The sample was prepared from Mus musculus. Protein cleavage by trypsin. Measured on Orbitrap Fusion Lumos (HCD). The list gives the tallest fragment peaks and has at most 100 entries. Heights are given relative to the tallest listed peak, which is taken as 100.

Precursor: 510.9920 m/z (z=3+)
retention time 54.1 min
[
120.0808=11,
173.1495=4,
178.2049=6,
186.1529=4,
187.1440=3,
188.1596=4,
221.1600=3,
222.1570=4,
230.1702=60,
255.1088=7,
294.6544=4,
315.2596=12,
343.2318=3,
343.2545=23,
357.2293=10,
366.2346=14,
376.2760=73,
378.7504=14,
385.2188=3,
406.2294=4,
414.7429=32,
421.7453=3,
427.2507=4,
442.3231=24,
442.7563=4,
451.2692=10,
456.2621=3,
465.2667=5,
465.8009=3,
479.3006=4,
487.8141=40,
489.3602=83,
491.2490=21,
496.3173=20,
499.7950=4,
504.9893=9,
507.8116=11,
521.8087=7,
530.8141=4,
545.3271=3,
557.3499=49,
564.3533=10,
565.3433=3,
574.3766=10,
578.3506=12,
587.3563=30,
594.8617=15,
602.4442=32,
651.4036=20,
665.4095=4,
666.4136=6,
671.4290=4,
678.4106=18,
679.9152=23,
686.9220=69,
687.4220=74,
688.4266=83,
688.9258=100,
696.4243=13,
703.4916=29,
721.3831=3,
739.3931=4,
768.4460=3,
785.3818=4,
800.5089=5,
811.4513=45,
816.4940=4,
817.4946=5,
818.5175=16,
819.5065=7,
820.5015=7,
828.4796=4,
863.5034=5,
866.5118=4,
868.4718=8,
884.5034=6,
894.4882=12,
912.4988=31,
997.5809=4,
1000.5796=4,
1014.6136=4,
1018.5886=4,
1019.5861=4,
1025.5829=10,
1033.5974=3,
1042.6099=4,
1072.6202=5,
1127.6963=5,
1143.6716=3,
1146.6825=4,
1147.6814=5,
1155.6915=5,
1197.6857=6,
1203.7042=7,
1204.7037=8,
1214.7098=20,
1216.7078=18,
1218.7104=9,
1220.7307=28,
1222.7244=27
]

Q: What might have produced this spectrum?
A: (tmt)-LVDRDTLLK(tmt) (confidence 99%)

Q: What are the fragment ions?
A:
mz,ion
230.1702,tag ion
315.2596,a1
343.2545,b1
357.2293,b4++
376.2760,y1
406.2294,b5-NH3++
414.7429,b5++
442.3231,b2
456.2621,b6-H2O++
465.2667,b6++
479.3006,y6-NH3++
487.8141,y6++
489.3602,y2
504.9893,p-H2O+++
521.8087,b7++
545.3271,y7++
557.3499,b3
578.3506,b8++
594.8617,y8++
602.4442,y3
696.4243,b4-NH3
703.4916,y4
800.5089,y5-H2O
811.4513,b5-NH3
818.5175,y5
828.4796,b5
912.4988,b6-NH3
1014.6136,a7
1025.5829,b7-NH3
1042.6099,b7
1072.6202,y7-NH3
1127.6963,a8
1155.6915,b8

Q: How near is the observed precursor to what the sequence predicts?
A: The calculated m/z equals 510.9922; accordingly, the error equals -0.3 ppm.